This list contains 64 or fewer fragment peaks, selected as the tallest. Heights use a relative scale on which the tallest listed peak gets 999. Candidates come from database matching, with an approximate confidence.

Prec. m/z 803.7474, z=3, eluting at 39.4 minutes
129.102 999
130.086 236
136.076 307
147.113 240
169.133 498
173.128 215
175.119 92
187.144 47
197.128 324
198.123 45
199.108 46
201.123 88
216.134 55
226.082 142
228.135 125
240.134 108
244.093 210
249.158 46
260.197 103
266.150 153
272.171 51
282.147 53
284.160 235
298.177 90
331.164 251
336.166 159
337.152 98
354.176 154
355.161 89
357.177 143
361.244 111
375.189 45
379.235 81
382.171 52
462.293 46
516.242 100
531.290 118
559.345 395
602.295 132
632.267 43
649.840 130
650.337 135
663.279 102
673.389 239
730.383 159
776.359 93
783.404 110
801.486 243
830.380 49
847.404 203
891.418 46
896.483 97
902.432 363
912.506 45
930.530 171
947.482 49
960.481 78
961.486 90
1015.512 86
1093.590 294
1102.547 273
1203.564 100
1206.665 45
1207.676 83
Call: KSN[+0.9840]GQM[+15.9949]LAINEIYEKNPTTIK, 0.95
PTMs: deamidation on N3 and oxidation on M6; Chemical formula: C104H173N27O36S; Explained intensity: 53%; Bonds covered: 17 of 20; Precursor neutral mass: 2408.220 Da; Stretches of unproven order: K1-S2, G4-Q5, N10-E11
Annotated peaks:
ion	m/z
y1-H2O	129.102
y1-NH3	130.086
immonium Y	136.076
y1	147.113
b2-H2O	198.123
b2-NH3	199.108
b2	216.134
y2	260.197
b3	331.164
internal INE	357.177
y3	361.244
y4	462.293
b5	516.242
y5	559.345
b11²⁺	602.295
b6	663.279
y6	673.389
b7	776.359
b8-CH4SO	783.404
y7	801.486
b8-NH3	830.380
b8	847.404
b9-CH4SO	896.483
y8-H2O	912.506
y8	930.530
b9	960.481
b9 iso1	961.486
y9	1093.590
b11	1203.564
y10	1206.665

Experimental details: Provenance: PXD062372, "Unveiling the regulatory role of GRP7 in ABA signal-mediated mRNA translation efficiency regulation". Species of origin: Arabidopsis thaliana. The sample: material: seedlings, 3 days old; strain: Col-0; genotype: pACTIN2::FLAG-eL18y transgenic; extract: anti-FLAG immunoprecipitate; method: in-gel digest, nanoLC-MS/MS Q Exactive. The enzyme used for digestion was trypsin. Fragmentation type: HCD.